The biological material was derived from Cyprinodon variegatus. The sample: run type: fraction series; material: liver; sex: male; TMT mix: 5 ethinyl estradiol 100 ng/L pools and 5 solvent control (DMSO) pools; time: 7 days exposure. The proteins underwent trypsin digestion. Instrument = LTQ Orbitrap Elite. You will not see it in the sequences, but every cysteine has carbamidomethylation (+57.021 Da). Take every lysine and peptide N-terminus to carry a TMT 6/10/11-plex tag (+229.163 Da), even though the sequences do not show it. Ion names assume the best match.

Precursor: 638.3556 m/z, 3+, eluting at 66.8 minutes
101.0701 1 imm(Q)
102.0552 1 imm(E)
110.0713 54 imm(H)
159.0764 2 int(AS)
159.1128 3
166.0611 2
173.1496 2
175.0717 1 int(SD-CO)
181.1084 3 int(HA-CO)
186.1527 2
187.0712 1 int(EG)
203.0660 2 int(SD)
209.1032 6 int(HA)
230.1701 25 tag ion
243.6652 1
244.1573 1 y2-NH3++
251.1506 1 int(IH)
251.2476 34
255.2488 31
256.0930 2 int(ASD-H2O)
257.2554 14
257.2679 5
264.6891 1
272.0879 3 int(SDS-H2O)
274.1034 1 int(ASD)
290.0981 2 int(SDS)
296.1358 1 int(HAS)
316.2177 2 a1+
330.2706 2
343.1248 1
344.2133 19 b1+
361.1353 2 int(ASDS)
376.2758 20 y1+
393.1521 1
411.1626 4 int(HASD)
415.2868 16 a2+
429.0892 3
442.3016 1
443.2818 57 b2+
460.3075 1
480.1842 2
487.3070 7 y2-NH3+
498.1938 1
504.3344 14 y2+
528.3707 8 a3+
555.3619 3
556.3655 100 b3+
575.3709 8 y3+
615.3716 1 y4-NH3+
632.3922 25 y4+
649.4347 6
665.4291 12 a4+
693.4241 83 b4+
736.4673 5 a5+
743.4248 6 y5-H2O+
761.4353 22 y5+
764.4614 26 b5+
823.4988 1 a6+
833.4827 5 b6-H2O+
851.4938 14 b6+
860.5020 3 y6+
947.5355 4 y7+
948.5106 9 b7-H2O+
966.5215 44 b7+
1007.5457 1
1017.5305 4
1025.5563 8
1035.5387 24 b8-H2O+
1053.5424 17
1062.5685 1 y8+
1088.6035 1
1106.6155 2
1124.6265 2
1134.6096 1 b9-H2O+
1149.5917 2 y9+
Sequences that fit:
- NVIHASDSVEGAQK	99%
PTMs: only the fixed ones
Elemental formula: C76[13C]8H139N21[15N]2O27
Backbone bonds with an ion: 13 of 13
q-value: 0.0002
From protein: Nucleoside diphosphate kinase (A0A3Q2DTG4)
Position in protein: 159-172
Precursor neutral mass: 1912.045 Da
Order not shown by the fragments: none